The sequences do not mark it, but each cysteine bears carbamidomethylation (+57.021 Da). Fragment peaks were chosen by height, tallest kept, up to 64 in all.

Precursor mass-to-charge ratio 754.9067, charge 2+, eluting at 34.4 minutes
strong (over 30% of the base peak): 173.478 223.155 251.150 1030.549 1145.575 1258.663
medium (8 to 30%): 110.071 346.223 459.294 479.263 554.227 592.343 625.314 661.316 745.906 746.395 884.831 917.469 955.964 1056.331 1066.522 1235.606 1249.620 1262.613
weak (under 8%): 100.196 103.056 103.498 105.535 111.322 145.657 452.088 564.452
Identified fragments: 459.29 = y4, 917.47 = y8, 1030.55 = y9 +L, 1145.58 = y10 +D, 1258.66 = y11 +L, 251.15 = b2 +HL, 479.26 = b4 +LD, 592.34 = b5 +L, 1249.62 = b11, 625.31 = b11^2, 346.22 = b3-H2O, 223.16 = a2, 745.91 = prec-H2O^2, 746.40 = prec-NH3^2, 110.07 = imm H
Match: HLLDLSQNEQAIK
Confidence: 99%
PTMs: none
Calculated mass: 1507.7995 Da
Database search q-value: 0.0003
Protein's organism: Schizosaccharomyces japonicus
Neutral mass: 1507.799 Da
Residues whose order the peaks leave open: H1-L2, S6-E9, Q10-A11, I12-K13

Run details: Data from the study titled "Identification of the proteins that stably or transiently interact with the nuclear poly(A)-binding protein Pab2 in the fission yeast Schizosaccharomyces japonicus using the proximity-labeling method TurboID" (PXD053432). Species of origin: Schizosaccharomyces japonicus. The protease used was trypsin. Mass spectrometer: Orbitrap Fusion. Fragmentation method: HCD.